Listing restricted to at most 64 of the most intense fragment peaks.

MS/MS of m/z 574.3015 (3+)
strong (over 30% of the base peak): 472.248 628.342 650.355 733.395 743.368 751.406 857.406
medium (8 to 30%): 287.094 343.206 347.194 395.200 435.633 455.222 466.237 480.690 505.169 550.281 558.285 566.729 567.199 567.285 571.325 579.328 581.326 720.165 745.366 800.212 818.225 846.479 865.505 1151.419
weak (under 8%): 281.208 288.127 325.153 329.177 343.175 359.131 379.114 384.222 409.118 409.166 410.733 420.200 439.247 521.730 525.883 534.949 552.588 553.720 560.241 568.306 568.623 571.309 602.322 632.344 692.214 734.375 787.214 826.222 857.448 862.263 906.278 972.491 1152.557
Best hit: TVHGALATLNDGVEAPR 99%
Elemental formula: C73H121N23O25 | Theoretical neutral mass: 1719.8904 Da | Share of listed intensity explained: 63% | Bond coverage: 11 of 16 | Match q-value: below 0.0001 | Protein: ROS/MUCR transcriptional regulator (CCNA_01418, A0A0H3C7B0) | Position in protein: 47-63 | Protein's organism: Caulobacter vibrioides | Order not fixed by the main ion series: T1-G4, A15-R17
Fragment annotation:
- int(TLN), 329.177
- y3, 343.206
- b4, 395.200
- y8-H2O²⁺, 420.200
- y4-NH3, 455.222
- b5, 466.237
- y4, 472.248
- b12-NH3²⁺, 567.285
- precursor-H2O³⁺, 568.306
- precursor-NH3³⁺, 568.623
- y5, 571.325
- b6, 579.328
- y6, 628.342
- b7-H2O, 632.344
- b7, 650.355
- b8-H2O, 733.395
- y7, 743.368
- b8, 751.406
- b9-H2O, 846.479
- y8, 857.406

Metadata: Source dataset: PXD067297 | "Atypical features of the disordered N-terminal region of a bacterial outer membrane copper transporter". Species sampled: Caulobacter vibrioides NA1000. Experimental condition: strain: NA1000; medium: PYE. Enzyme used for proteolysis: trypsin. The instrument used was timsTOF Pro.